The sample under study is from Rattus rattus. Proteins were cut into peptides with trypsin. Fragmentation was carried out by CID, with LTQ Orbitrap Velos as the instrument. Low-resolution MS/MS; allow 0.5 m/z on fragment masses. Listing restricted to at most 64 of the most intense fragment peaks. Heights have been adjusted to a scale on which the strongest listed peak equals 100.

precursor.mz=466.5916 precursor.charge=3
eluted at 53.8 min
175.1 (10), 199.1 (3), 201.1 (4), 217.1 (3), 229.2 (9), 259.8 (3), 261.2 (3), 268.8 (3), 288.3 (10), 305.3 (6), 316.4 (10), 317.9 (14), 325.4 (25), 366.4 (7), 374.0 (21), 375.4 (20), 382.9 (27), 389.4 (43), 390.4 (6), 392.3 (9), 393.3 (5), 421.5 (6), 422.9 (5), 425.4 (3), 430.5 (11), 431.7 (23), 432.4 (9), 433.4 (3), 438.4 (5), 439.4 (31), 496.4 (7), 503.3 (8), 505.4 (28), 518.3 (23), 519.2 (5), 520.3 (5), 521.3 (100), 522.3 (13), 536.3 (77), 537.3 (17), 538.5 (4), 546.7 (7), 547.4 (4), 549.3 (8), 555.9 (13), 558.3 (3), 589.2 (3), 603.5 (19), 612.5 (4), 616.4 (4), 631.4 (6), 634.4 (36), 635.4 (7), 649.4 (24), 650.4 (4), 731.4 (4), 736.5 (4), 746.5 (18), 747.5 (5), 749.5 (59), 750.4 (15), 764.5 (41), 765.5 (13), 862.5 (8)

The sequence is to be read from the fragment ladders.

Precursor m/z 466.5916, charge 3+, neutral mass 1396.753 Da.

y ions, from the C-terminus, starting at water plus a proton (19.018):
y1 175.1: +156.1 = R
y2 288.3: +113.2 = L/I
y3 389.4: +101.1 = T
y4 536.3: +146.9 = tentatively F, or M(+15.99)
y5 649.4: +113.1 = L/I
y6 764.5: +115.1 = D
Last y -> MH+ (whole peptide): 633.3 = an unread stretch

The b-ion series, read from the N-terminus, with a start of 1.007 (one proton):
b1 392.3: +391.3 = S with the terminal +304.21
b2 521.3: +129.0 = E
b3 634.4: +113.1 = L/I
b4 749.5: +115.1 = D
b5 862.5: +113.0 = L/I

These singly charged ions give only part of the sequence: [iTRAQ8plex]-SELDL<146.9>TLR. Each L may be isoleucine.

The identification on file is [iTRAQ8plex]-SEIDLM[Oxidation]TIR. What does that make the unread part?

146.9 Da is M[Oxidation], whose residues add up to 147.035.
Total: 1396.754 Da calculated, 1396.753 Da from the precursor.

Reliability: near certain
Peak annotations:
521.3	b2
536.3	y4
749.5	b4
389.4	y3
764.5	y6
634.4	b3
439.4	y7²⁺
505.4	b6²⁺
382.9	y6²⁺
325.4	y5²⁺
649.4	y5
518.3	y4-H2O
431.7	b5²⁺
375.4	b4²⁺
603.5	b8-H2O²⁺
746.5	y6-H2O
537.3	y4 isotope
750.4	b4 isotope
317.9	b3²⁺
765.5	y6 isotope
522.3	b2 isotope
555.9	b7²⁺
430.5	y7-H2O²⁺
316.4	y5-H2O²⁺
288.3	y2
175.1	y1
392.3	b1
503.3	b2-H2O
862.5	b5
635.4	b3 isotope
631.4	y5-H2O
390.4	y3 isotope
519.2	y4-H2O isotope
612.5	b8²⁺
650.4	y5 isotope
731.4	b4-H2O
616.4	b3-H2O
268.8	y4²⁺